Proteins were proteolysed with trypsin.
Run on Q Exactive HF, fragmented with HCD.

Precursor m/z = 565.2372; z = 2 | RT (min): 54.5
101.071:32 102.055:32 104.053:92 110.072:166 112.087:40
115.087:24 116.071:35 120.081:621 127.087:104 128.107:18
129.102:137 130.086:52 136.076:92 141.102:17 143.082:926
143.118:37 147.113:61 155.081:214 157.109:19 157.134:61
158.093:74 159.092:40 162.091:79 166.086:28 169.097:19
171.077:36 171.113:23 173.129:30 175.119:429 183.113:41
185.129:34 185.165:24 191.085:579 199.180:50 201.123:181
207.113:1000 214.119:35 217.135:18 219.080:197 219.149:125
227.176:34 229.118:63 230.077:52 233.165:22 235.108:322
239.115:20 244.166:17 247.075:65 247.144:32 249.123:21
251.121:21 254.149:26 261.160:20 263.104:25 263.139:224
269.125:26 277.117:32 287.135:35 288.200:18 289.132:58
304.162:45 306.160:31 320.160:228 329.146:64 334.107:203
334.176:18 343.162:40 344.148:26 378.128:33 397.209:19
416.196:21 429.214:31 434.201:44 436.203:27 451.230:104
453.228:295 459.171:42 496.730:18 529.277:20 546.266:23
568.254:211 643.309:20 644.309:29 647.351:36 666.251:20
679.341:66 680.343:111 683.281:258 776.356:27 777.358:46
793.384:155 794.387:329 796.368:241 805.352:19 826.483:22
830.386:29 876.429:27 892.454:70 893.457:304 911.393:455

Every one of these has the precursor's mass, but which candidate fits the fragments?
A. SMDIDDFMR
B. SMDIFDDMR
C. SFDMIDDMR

Chosen: A (SMDIDDFMR).

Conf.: 99%
Marked peaks:
Imm-M	104.053
Imm-R-17	112.087
Imm-F	120.081
y1-18	157.109
y1-17	158.093
y1	175.119
a2	191.085
b2	219.080
y2-17	289.132
y2	306.160
b3	334.107
int(DID)	344.148
int(DDF)	378.128
y3-17	436.203
y3	453.228
int(DIDD)	459.171
y4	568.254
y5-17	666.251
y5	683.281
y6	796.368
y7	911.393